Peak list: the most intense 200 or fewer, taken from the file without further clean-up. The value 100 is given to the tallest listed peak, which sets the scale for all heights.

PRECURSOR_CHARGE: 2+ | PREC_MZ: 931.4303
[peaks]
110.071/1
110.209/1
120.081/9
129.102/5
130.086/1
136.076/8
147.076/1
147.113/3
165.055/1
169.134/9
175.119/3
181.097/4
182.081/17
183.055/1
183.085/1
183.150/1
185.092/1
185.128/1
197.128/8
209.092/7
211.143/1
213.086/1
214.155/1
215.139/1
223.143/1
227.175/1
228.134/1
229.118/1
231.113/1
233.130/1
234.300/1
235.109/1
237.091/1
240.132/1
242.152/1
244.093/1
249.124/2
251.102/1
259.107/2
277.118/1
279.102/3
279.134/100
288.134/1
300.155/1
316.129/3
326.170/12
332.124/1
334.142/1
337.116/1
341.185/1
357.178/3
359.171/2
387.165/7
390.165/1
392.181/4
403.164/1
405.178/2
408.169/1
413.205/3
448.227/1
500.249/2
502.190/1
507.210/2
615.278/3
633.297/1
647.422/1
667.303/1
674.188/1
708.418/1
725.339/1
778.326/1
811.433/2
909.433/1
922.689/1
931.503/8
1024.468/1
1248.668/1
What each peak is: 120.08 -> immonium F | 136.08 -> immonium Y | 169.13 -> int(PV-CO) | 182.08 -> y1 | 183.09 -> y1+i | 185.09 -> int(SP) | 185.13 -> int(AI) | 197.13 -> int(PV) | 229.12 -> int(ID) | 235.11 -> int(FS) | 242.15 -> int(GAI) | 249.12 -> a2 | 259.11 -> b2-H2O | 277.12 -> b2 | 279.13 -> y2 | 300.16 -> int(AID) | 316.13 -> b3-H2O | 326.17 -> int(PVE) | 334.14 -> b3 | 357.18 -> int(GAID) | 387.17 -> b4-H2O | 390.17 -> y3-H2O | 392.18 -> int(IDY) | 405.18 -> b4 | 413.21 -> int(SPVE) | 500.25 -> b5-H2O | 507.21 -> int(DYLD) | 615.28 -> b6-H2O | 633.30 -> b6 | 909.43 -> b8 | 1024.47 -> b9
Candidate sequences:
- EFGAIDYLDFSPVEPY, probability 90%
Modified residues: none | Elemental formula: C89H120N16O28 | Calculated monoisotopic mass: 1860.8458 Da | Error: +0.1 ppm | Matched intensity: 74% | Backbone bonds with an ion: 8 of 15 | Observed mass: 1860.846 Da | Peptide ends: one end was not made by the enzyme

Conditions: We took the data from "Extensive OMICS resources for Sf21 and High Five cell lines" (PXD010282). Species listed for the study: Spodoptera frugiperda and Trichoplusia ni. Conditions of this sample: strain: Sf21; material: cells; extract: tryptic peptides, high pH reversed-phase prefractionated; method: MaxQuant Andromeda peak list, HCD FTMS. Proteolytic enzyme: trypsin. These are deconvoluted peaks, so an ion of higher charge, the precursor included, can appear at its 1+ m/z.